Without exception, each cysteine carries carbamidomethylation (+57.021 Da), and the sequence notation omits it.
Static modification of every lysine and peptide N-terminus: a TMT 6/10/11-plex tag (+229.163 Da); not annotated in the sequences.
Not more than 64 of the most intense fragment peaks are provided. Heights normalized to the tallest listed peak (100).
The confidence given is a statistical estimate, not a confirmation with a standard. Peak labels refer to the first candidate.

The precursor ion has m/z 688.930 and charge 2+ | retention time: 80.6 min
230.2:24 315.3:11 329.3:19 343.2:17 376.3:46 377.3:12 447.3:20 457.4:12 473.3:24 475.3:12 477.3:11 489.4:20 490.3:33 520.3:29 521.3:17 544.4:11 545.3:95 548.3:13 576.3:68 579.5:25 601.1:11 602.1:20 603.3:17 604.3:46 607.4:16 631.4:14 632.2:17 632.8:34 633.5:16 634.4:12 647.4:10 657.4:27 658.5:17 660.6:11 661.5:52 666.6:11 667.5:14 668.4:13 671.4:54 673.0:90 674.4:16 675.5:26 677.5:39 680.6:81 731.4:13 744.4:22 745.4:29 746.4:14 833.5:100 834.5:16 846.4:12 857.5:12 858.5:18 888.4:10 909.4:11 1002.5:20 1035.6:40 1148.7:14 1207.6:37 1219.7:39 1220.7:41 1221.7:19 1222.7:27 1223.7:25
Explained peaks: a1 = 315.3, b1 = 343.2, y1 = 376.3, y1+i = 377.3, b2 = 457.4, y3 = 520.3, b3 = 544.4, b4 = 631.4, y4 = 633.5, b5 = 744.4, y6 = 833.5, y6+i = 834.5, b6 = 857.5
Suggested sequence: LNSSLIGSK (confidence 99%)
Formula: C55[13C]8H111N13[15N]2O18 | Matched intensity: 19% | Organism: Homo sapiens | Neutral mass: 1375.845 Da

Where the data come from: The biological material was derived from Homo sapiens. Sample conditions: run type: fraction series; strain: Jurkat; material: cells; health: T-cell acute lymphoblastic leukemia cell line; time: 4 hours; tmt channels: vehicle (DMSO) x3, ALV1 1 µM, ALV2 1 µM; fraction: 5. Enzyme: trypsin. Fragmentation: CID; instrument: Orbitrap Fusion Lumos. The fragment scans are low resolution (about ±0.5 m/z).